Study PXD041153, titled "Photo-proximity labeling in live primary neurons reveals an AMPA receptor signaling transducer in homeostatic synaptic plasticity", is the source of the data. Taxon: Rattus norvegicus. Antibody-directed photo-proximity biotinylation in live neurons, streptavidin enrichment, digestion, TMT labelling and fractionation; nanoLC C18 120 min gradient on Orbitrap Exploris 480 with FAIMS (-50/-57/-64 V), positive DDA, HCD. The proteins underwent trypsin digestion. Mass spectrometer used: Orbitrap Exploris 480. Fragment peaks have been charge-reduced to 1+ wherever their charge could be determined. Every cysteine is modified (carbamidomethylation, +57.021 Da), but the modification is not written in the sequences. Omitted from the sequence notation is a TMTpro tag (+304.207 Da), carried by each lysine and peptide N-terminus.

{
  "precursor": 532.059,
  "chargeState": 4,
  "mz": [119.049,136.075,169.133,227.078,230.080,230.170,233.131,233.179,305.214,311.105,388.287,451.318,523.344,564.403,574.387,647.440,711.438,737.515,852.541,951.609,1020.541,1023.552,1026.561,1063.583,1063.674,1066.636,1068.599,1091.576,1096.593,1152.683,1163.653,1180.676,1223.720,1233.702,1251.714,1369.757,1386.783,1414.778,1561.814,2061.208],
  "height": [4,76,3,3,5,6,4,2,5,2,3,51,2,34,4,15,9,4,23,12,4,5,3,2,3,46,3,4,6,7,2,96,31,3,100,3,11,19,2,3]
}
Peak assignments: {"1251.714": "b6", "1180.676": "b5", "136.075": "immonium Y", "451.318": "y1", "1066.636": "b4", "564.403": "y2", "1223.720": "a6", "852.541": "b2", "1414.778": "b7", "647.440": "y3-CH4SO", "951.609": "b3", "1386.783": "a7", "711.438": "y3", "1152.683": "a5", "305.214": "intact tag", "737.515": "b1", "1233.702": "b6-H2O", "1163.653": "b5-NH3", "1561.814": "b8", "311.105": "int. YM[Oxidation]"}
Leading candidate: KDVDNAYM[Oxidation]IK
Certainty: 0.99
Matched intensity: 89%
Backbone bonds with an ion: 9 of 9
Source protein: Keratin, type II cytoskeletal 2 epidermal (KRT2, P35908)
Position in protein: 287-296
Neutral mass: 2124.207 Da
Order taken from the database: none